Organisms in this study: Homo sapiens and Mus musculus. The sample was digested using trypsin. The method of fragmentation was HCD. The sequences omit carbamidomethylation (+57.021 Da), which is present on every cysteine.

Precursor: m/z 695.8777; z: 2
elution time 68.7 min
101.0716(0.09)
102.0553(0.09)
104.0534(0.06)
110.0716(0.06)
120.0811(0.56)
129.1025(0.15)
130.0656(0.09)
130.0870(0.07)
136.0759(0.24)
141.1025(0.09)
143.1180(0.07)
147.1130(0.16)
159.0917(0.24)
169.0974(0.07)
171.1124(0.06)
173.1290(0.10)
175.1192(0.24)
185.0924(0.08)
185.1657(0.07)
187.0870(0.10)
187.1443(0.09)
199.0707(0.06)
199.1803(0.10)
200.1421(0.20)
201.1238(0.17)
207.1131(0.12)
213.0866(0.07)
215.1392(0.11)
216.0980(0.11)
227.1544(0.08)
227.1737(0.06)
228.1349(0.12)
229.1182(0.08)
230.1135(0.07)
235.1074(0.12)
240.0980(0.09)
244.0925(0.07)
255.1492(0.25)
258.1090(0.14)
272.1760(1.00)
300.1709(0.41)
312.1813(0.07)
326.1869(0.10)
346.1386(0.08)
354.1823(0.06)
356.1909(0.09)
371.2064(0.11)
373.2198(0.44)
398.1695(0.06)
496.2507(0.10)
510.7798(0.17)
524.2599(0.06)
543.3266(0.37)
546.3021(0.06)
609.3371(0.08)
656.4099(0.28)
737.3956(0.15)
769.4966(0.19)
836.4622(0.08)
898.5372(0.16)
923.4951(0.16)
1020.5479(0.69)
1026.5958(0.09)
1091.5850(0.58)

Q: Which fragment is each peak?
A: 175.1192 (y1), 496.2507 (y4), 609.3371 (y5), 737.3956 (y6), 836.4622 (y7), 923.4951 (y8), 1020.5479 (y9), 510.7798 (y9++), 1091.5850 (y10), 300.1709 (b2), 371.2064 (b3), 272.1760 (a2), 141.1025 (AP-CO internal), 169.0974 (AP internal), 185.0924 (PS internal), 187.1443 (LT-CO internal), 215.1392 (LT internal), 228.1349 (VQ internal), 101.0716 (Imm-Q), 136.0759 (Imm-Y), 159.0917 (Imm-W)

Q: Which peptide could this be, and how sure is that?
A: WIAPSVQLTGYR (confidence 99%)

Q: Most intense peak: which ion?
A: m/z: 272.1760 | Ion: a2 | Description: the first 2 residues (WI), charge 1+, minus CO